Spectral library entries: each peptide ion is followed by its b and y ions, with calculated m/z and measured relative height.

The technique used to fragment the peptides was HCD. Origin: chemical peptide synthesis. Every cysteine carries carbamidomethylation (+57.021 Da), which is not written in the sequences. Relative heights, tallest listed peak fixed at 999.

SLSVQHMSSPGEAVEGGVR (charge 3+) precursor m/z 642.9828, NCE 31
175.12	466	y1
201.12	599	b2
288.16	94	b3
331.21	358	y3
388.23	543	y4
485.75	272	y10(2+)
517.27	999	y5
529.27	264	y11(2+)
556.26	99	b11(2+)
616.34	700	y6
652.34	97	b6
687.38	527	y7
706.83	148	y14(2+)
816.42	184	y8
820.40	71	y16(2+)
827.38	75	b17(2+)
863.91	397	y17(2+)
870.41	289	b8
873.44	406	y9
957.45	268	b9
970.50	329	y10
1057.53	128	y11
1111.52	83	b11
1144.56	166	y12
1240.56	88	b12
1311.60	78	b13

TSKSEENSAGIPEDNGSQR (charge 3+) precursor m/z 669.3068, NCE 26
175.12	7	y1
189.09	7	b2
303.18	3	y2
317.18	8	b3
388.67	3	b7(2+)
390.21	5	y3
404.21	3	b4
432.19	23	b8(2+)
447.23	17	y4
451.70	817	y8(2+)
467.71	18	b9(2+)
496.22	70	b10(2+)
508.24	18	y9(2+)
533.26	8	b5
552.76	27	b11(2+)
561.27	43	y5
662.30	14	b6
676.30	74	y6
776.34	12	b7
805.34	48	y7
845.37	11	y16(2+)
863.37	19	b8
902.40	999	y8
934.41	29	b9
991.43	380	b10
1015.48	7	y9
1072.50	38	y10
1104.52	165	b11
1143.54	4	y11

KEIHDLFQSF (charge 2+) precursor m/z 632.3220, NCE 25
166.09	405	y1
253.12	808	y2
258.14	26	b2
312.16	20	b5(2+)
368.70	60	b6(2+)
371.23	161	b3
381.18	188	y3
442.24	137	b7(2+)
506.27	972	b8(2+)
508.29	238	b4
528.25	98	y4
549.78	999	b9(2+)
623.31	706	b5
641.33	59	y5
736.40	336	b6
756.36	39	y6
883.47	600	b7
893.42	159	y7
1006.50	53	y8
1011.53	781	b8
1098.56	141	b9
1135.54	56	y9

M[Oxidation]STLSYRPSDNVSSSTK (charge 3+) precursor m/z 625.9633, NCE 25
147.11	27	y1
235.07	404	b2
248.16	19	y2
335.19	16	y3
336.12	88	b3
361.69	5	y7(2+)
419.20	7	y8(2+)
422.22	21	y4
428.21	30	b7(2+)
449.21	24	b4
509.26	107	y5
511.24	37	y10(2+)
536.24	12	b5
577.76	7	b10(2+)
589.29	99	y11(2+)
608.33	8	y6
634.78	10	b11(2+)
670.83	295	y12(2+)
684.32	10	b12(2+)
714.34	999	y13(2+)
722.37	45	y7
727.83	4	b13(2+)
770.88	730	y14(2+)
821.41	837	y15(2+)
837.39	7	y8
855.40	14	b7
864.92	327	y16(2+)
924.43	4	y9
1021.48	48	y10